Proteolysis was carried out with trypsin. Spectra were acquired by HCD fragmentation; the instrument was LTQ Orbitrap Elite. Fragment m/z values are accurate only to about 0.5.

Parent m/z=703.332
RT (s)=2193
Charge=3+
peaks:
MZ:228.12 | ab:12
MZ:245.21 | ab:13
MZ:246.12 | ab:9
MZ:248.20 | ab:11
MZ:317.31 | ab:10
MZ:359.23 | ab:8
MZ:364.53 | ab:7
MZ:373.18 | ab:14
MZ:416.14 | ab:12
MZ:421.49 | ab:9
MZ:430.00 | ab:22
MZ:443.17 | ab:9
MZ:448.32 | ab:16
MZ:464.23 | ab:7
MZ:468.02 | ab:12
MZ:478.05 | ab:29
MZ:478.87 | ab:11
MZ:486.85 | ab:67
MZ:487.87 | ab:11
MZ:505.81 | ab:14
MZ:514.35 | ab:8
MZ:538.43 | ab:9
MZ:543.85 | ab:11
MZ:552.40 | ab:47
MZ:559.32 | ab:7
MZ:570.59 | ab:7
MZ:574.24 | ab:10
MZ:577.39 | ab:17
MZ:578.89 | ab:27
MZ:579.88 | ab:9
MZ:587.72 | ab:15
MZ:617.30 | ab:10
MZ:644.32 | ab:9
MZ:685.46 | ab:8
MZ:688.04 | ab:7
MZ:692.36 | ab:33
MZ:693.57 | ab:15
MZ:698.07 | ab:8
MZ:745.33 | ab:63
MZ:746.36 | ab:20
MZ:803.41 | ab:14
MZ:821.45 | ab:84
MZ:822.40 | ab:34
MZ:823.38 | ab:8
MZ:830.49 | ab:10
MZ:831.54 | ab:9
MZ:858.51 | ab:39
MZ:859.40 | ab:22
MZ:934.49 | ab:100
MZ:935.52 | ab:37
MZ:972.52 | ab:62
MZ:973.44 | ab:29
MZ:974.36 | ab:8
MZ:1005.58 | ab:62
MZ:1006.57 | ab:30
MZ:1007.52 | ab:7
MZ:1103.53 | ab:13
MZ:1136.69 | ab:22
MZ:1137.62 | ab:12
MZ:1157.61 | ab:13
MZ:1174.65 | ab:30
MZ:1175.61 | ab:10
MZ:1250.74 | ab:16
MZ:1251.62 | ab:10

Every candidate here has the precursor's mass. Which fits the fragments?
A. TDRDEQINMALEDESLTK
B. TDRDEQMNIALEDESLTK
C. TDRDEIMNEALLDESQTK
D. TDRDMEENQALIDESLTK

A = TDRDEQINMALEDESLTK. Count the b and y ions that match: 24 for A, 20 for B, 9 for C and 9 for D.

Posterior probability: 0.99
Peaks accounted for:
- y2, 248.20
- b3 or b6++, 373.18
- b7++, 430.00
- y4, 448.32
- y8++, 468.02
- b8++, 486.85
- b9++, 552.40
- y5-H2O, 559.32
- y5, 577.39
- b10-H2O++, 578.89
- b10++, 587.72
- b5, 617.30
- b11++, 644.32
- y6, 692.36
- b6, 745.33
- y7-H2O, 803.41
- y7, 821.45
- y7 M+1, 822.40
- a7, 830.49
- b7, 858.51
- b7 M+1, 859.40
- y8, 934.49
- y8 M+1, 935.52
- b8, 972.52
- b8 M+1, 973.44
- y9, 1005.58
- y9 M+1, 1006.57
- b9, 1103.53
- y10, 1136.69
- y10 M+1, 1137.62
- b10, 1174.65
- b10 M+1, 1175.61
- y11, 1250.74
- y11 M+1, 1251.62